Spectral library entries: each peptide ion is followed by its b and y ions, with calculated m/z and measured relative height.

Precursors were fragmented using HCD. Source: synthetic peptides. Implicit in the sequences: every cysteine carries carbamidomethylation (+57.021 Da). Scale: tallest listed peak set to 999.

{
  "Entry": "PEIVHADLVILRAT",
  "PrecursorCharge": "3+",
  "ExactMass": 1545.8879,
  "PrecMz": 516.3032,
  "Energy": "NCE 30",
  "peaks": {"120.066": [15, "y1"], "191.103": [7, "y2"], "227.103": [155, "b2"], "287.190": [42, "y5(2+)"], "288.661": [325, "b5(2+)"], "324.179": [83, "b6(2+)"], "336.724": [13, "y6(2+)"], "340.187": [75, "b3"], "347.204": [72, "y3"], "381.693": [999, "b7(2+)"], "393.266": [4, "y7(2+)"], "438.235": [380, "b8(2+)"], "439.255": [93, "b4"], "460.288": [366, "y4"], "487.769": [61, "b9(2+)"], "544.311": [7, "b10(2+)"], "554.827": [203, "y10(2+)"], "573.372": [748, "y5"], "576.314": [67, "b5"], "604.362": [52, "y11(2+)"], "647.351": [23, "b6"], "660.904": [101, "y12(2+)"], "672.440": [345, "y6"], "678.904": [6, "b12(2+)"], "714.422": [5, "b13(2+)"], "725.425": [168, "y13(2+)"], "762.378": [117, "b7"], "785.524": [145, "y7"], "875.462": [124, "b8"], "900.551": [156, "y8"], "971.588": [96, "y9"], "974.531": [48, "b9"], "1087.615": [5, "b10"], "1108.647": [23, "y10"], "1207.716": [3, "y11"]}
}

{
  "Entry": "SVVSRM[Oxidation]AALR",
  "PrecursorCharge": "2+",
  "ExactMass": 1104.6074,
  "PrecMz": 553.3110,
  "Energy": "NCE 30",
  "peaks": {"175.119": [999, "y1"], "187.108": [697, "b2"], "286.176": [160, "b3"], "288.203": [51, "y2"], "359.240": [42, "y3"], "373.208": [41, "b4"], "430.277": [55, "y4"], "529.309": [88, "b5"], "577.313": [66, "y5"], "818.419": [218, "b8"], "931.503": [595, "b9"]}
}

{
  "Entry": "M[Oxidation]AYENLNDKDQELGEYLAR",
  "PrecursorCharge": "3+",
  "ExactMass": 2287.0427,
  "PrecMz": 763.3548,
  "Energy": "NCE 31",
  "peaks": {"175.119": [171, "y1"], "219.080": [625, "b2"], "246.156": [136, "y2"], "359.240": [118, "y3"], "382.143": [472, "b3"], "411.229": [24, "y7(2+)"], "511.186": [97, "b4"], "522.303": [303, "y4"], "605.756": [15, "b10(2+)"], "625.229": [41, "b5"], "651.346": [147, "y5"], "661.341": [137, "y11(2+)"], "669.785": [27, "b11(2+)"], "708.367": [999, "y6"], "718.854": [87, "y12(2+)"], "734.306": [40, "b12(2+)"], "738.313": [56, "b6"], "775.876": [249, "y13(2+)"], "821.452": [535, "y7"], "832.418": [185, "y14(2+)"], "852.356": [21, "b7"], "889.439": [337, "y15(2+)"], "950.494": [258, "y8"], "953.961": [393, "y16(2+)"], "967.383": [20, "b8"], "1035.492": [537, "y17(2+)"], "1071.011": [135, "y18(2+)"], "1078.553": [185, "y9"], "1193.580": [217, "y10"], "1321.675": [62, "y11"], "1436.702": [36, "y12"], "1550.745": [49, "y13"]}
}

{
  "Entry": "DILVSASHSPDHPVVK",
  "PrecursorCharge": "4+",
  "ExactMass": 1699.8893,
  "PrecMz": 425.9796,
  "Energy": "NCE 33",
  "peaks": {"147.113": [619, "y1"], "173.128": [182, "y3(2+)"], "221.655": [111, "y4(2+)"], "229.118": [962, "b2"], "246.181": [361, "y2"], "290.184": [48, "y5(2+)"], "342.202": [74, "b3"], "345.250": [68, "y3"], "420.883": [225, "y12(3+)"], "439.740": [68, "y8(2+)"], "442.302": [618, "y4"], "453.905": [75, "y13(3+)"], "551.786": [211, "y10(2+)"], "579.361": [314, "y5"], "587.304": [206, "y11(2+)"], "630.820": [999, "y12(2+)"], "680.354": [467, "y13(2+)"], "694.388": [63, "y6"], "791.441": [342, "y7"], "793.438": [53, "y15(2+)"], "878.473": [330, "y8"]}
}

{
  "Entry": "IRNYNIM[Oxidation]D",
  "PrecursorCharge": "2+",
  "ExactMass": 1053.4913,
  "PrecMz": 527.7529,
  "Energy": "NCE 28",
  "peaks": {"134.045": [49, "y1"], "270.192": [46, "b2"], "281.080": [733, "y2"], "331.174": [231, "b5(2+)"], "384.235": [27, "b3"], "387.716": [134, "b6(2+)"], "394.164": [110, "y3"], "461.234": [48, "b7(2+)"], "547.299": [98, "b4"], "661.342": [853, "b5"], "774.426": [999, "b6"], "921.461": [35, "b7"], "941.415": [14, "y7"]}
}

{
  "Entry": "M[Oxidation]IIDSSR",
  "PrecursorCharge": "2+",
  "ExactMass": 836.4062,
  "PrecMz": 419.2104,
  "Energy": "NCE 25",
  "peaks": {"175.119": [242, "y1"], "261.127": [236, "b2"], "262.151": [31, "y2"], "289.151": [29, "y5(2+)"], "349.183": [234, "y3"], "374.211": [129, "b3"], "464.210": [444, "y4"], "577.294": [999, "y5"], "690.378": [134, "y6"]}
}

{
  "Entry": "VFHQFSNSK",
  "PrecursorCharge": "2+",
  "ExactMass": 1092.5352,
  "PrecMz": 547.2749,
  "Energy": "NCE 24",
  "peaks": {"147.113": [30, "y1"], "234.145": [29, "y2"], "247.144": [54, "b2"], "348.188": [14, "y3"], "384.203": [161, "b3"], "424.206": [999, "y7(2+)"], "435.220": [39, "y4"], "474.222": [4, "b8(2+)"], "497.741": [264, "y8(2+)"], "512.262": [54, "b4"], "582.288": [117, "y5"], "659.330": [23, "b5"], "710.347": [199, "y6"], "746.362": [12, "b6"], "847.406": [205, "y7"], "860.405": [18, "b7"], "947.437": [23, "b8"], "994.474": [20, "y8"]}
}

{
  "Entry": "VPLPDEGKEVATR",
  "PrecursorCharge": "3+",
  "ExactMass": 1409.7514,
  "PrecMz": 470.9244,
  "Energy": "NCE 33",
  "peaks": {"175.119": [44, "y1"], "197.128": [76, "b2"], "276.167": [19, "y2"], "310.213": [11, "b3"], "347.204": [66, "y3"], "352.208": [9, "y6(2+)"], "380.719": [30, "y7(2+)"], "445.241": [73, "y8(2+)"], "446.272": [77, "y4"], "483.251": [3, "b9(2+)"], "502.754": [78, "y9(2+)"], "522.292": [5, "b5"], "551.280": [999, "y10(2+)"], "575.315": [126, "y5"], "607.822": [128, "y11(2+)"], "656.349": [40, "y12(2+)"], "703.410": [21, "y6"], "760.431": [67, "y7"], "889.474": [59, "y8"], "1004.501": [56, "y9"], "1101.553": [80, "y10"]}
}

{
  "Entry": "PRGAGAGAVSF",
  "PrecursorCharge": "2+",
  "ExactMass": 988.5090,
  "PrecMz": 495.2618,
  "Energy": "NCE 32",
  "peaks": {"166.086": [550, "y1"], "253.118": [661, "y2"], "254.161": [32, "b2"], "284.154": [40, "b7(2+)"], "319.672": [125, "b8(2+)"], "352.187": [10, "y3"], "369.206": [22, "b9(2+)"], "382.220": [11, "b4"], "412.722": [72, "b10(2+)"], "439.241": [12, "b5"], "510.278": [43, "b6"], "567.300": [228, "b7"], "638.337": [999, "b8"], "737.405": [519, "b9"], "824.437": [87, "b10"]}
}

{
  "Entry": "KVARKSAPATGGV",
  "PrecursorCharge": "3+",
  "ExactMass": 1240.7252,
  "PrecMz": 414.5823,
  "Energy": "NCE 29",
  "peaks": {"118.086": [480, "y1"], "175.108": [444, "y2"], "232.129": [88, "y3"], "371.240": [52, "b7(2+)"], "455.285": [164, "b9(2+)"], "505.809": [189, "b10(2+)"], "534.320": [387, "b11(2+)"], "562.830": [999, "b12(2+)"], "741.473": [52, "b7"]}
}